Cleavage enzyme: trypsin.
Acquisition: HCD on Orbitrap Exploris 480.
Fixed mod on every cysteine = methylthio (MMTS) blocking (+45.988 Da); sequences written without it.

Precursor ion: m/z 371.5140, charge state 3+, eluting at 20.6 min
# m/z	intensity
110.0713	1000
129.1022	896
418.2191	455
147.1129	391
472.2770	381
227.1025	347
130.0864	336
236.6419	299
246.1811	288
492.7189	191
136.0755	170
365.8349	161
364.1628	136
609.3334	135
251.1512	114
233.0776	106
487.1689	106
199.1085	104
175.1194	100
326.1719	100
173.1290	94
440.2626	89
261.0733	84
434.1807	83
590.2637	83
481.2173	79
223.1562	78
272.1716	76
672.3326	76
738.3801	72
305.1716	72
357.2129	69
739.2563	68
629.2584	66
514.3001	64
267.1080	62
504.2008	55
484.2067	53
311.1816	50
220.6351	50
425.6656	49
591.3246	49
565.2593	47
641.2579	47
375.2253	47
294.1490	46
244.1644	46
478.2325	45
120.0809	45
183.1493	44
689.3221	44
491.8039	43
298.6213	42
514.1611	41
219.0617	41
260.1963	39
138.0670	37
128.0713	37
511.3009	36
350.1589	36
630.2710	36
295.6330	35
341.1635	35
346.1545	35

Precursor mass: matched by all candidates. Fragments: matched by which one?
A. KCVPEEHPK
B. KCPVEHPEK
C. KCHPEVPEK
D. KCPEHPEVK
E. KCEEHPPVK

KCPEHPEVK, candidate D. Matched b and y ion counts: 4 for A, 4 for B, 6 for C, 13 for D and 5 for E.

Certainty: firm, 99%
Explained peaks: 110.0713 [Imm-H], 129.1022 [y1-H2O], 418.2191 [y7^2+], 147.1129 [y1], 472.2770 [y4], 227.1025 [internal PE], 130.0864 [y1-NH3], 236.6419 [y4^2+], 246.1811 [y2], 492.7189 [y8^2+], 365.8349 [prec-NH3^3+], 364.1628 [internal PEH], 609.3334 [y5], 487.1689 [b4-NH3], 199.1085 [internal PE-CO], 326.1719 [internal PEV], 261.0733 [b2-NH3], 434.1807 [b7^2+], 738.3801 [y6], 305.1716 [y5^2+], 357.2129 [y3-H2O], 267.1080 [internal EH], 504.2008 [b4], 484.2067 [y8-NH3^2+], 425.6656 [b7-NH3^2+], 591.3246 [y5-H2O], 641.2579 [b5], 375.2253 [y3], 689.3221 [internal PEHPEV]